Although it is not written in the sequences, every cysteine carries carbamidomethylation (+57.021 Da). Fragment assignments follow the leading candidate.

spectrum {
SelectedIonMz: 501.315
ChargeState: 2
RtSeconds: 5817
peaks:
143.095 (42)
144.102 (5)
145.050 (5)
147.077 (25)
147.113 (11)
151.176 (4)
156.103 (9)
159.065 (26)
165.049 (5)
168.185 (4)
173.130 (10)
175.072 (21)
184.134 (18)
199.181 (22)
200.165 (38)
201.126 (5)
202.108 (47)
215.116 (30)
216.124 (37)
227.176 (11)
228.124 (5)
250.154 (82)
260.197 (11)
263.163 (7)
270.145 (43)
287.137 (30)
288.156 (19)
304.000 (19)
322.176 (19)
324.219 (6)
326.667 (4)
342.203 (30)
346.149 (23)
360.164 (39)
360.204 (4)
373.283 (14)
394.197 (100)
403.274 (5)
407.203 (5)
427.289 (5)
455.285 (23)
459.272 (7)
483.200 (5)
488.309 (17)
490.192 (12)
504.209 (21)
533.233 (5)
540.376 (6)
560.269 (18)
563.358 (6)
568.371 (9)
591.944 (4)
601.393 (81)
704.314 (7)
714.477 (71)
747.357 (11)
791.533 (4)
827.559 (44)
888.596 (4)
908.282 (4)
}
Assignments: 147.113: y1 +K | 260.197: y2 +I | 373.283: y3 +L | 488.309: y4 +D | 601.393: y5 +L | 714.477: y6 +I | 827.559: y7 +L | 175.072: b2 +SS | 288.156: b3 +L | 270.145: b3-H2O | 147.077: a2 | 342.203: internal ILD | 427.289: internal SLIL | 455.285: internal LILD
Likeliest peptide: SSLILDLIK
Reliability: 99%
Other candidates: none
PTMs: none | Formula: C46H84N10O14 | Monoisotopic mass: 1000.6168 Da | Explained intensity: 34% | Source protein: Retinal guanylyl cyclase 2 isoform X1 (gc2, A0AC58FXA4) | Species: Danio rerio | Observed mass: 1000.615 Da

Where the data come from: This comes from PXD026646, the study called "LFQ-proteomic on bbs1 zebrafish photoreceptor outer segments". Sample organism: Danio rerio. Sample details: material: photoreceptor outer segments (retina); genotype: bbs1 knockout; time: adult, 5 months; extract: sucrose gradient enriched outer segments. Enzymatic digestion was performed using trypsin. The mass spectrometer used was Q Exactive HF, with HCD as the fragmentation method.